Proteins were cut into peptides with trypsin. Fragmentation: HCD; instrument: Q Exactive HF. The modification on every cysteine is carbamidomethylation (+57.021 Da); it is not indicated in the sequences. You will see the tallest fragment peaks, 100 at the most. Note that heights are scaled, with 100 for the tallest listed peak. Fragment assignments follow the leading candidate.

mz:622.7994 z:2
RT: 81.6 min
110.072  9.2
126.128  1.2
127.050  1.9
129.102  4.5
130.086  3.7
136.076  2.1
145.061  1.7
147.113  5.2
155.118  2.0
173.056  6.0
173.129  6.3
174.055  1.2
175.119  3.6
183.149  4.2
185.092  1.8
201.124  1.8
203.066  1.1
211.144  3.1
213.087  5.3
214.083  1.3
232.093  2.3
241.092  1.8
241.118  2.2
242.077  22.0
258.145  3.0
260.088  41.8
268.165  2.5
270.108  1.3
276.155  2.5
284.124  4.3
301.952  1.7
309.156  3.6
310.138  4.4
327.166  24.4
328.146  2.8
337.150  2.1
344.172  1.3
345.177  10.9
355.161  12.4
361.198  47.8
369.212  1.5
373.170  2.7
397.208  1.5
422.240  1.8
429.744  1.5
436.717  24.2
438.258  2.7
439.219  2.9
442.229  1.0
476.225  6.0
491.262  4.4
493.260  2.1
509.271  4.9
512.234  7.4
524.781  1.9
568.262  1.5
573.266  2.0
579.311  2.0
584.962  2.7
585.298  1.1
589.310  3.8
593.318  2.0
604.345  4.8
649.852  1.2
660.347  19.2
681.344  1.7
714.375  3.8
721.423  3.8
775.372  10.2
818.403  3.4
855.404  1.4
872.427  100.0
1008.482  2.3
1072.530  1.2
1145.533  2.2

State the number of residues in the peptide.
It contains 11 residues.

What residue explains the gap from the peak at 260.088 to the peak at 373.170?
The separation is 113.082, consistent with leucine or isoleucine (L/I) at residue mass 113.084.

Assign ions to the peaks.
a2	145.061
b2	173.056
int SL-CO	173.129
y1	175.119
int LP-CO	183.149
int PD-CO	185.092
int SL	201.124
int DS	203.066
int LP	211.144
int PD	213.087
a3	232.093
b3-H2O	242.077
b3	260.088
int PDA	284.124
y2-NH3	344.172
a4	345.177
b4-H2O	355.161
y2	361.198
b4	373.170
int LPDA	397.208
y7++	436.717
y3	476.225
y8++	493.260
int PDAID	512.234
y4	589.310
y5	660.347
y6	775.372
y7-NH3	855.404
y7	872.427

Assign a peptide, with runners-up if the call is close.
GDSLPDAIDWR (0.99)

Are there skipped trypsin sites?
Zero.